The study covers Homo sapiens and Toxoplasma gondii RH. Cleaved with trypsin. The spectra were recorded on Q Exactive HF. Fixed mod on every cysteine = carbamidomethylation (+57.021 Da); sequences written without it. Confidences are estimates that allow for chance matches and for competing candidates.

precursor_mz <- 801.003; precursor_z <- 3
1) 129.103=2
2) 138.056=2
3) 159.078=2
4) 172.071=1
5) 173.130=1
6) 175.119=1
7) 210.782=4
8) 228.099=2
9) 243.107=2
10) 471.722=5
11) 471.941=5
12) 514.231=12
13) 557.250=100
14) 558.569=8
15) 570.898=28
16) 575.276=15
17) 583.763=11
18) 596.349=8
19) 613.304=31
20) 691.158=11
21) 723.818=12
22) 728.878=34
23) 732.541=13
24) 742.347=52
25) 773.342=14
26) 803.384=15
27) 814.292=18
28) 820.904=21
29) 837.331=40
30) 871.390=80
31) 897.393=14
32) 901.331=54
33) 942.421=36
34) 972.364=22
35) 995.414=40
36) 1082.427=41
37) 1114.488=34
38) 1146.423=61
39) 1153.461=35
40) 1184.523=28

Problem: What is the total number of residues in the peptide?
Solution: 23 amino acid residues.

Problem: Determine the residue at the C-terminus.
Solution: Lysine [K].

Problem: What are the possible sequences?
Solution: RGNGEVEEANGAASSASDEEM(ox)M(ox)K
P(correct): 99%
Lower-ranked matches: none found

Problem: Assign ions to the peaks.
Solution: 557.250 [b11²⁺]; 871.390 [b8]; 1146.423 [y10]; 901.331 [y7]; 742.347 [b7]; 1082.427 [y10-CH4SO]; 837.331 [y7-CH4SO]; 942.421 [b9]; 1153.461 [y11-CH4SO]; 613.304 [b6]; 1184.523 [b12]; 972.364 [y8]; 814.292 [y6]; 514.231 [b5]; 583.763 [b12-H2O²⁺]; 471.722 [b9²⁺]; 243.107 [ANG internal]; 129.103 [y1-H2O]; 159.078 [AS internal]; 172.071 [GN internal]